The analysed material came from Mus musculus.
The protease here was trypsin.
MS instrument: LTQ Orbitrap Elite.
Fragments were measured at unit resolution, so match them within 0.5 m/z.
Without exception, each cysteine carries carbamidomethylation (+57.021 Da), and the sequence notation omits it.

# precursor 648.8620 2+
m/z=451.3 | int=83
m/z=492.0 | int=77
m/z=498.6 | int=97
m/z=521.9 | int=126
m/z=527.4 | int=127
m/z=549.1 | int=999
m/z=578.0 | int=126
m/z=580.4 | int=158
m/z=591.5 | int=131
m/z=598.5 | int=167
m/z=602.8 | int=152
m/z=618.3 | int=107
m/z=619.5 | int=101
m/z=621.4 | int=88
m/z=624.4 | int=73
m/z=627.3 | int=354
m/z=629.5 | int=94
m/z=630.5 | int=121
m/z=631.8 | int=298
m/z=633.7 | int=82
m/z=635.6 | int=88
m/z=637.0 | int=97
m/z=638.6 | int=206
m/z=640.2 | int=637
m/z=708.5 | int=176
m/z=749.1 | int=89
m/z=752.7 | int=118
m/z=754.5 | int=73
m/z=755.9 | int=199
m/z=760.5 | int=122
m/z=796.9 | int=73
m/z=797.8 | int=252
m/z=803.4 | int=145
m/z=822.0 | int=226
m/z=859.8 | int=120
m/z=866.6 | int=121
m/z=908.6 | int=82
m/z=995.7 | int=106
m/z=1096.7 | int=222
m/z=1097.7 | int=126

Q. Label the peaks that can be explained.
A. 451.3 y3; 580.4 y4; 708.5 y5; 908.6 y7; 995.7 y8; 498.6 y8²⁺; 1096.7 y9; 549.1 y9²⁺; 598.5 y10²⁺; 640.2 p-H2O²⁺; 1097.7 y9 13C

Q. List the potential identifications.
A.
#1 TVTSSLKELYR [very strong]

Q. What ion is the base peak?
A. You are looking at y9²⁺ at m/z 549.1, which corresponds to the last 9 residues (TSSLKELYR), charge 2+.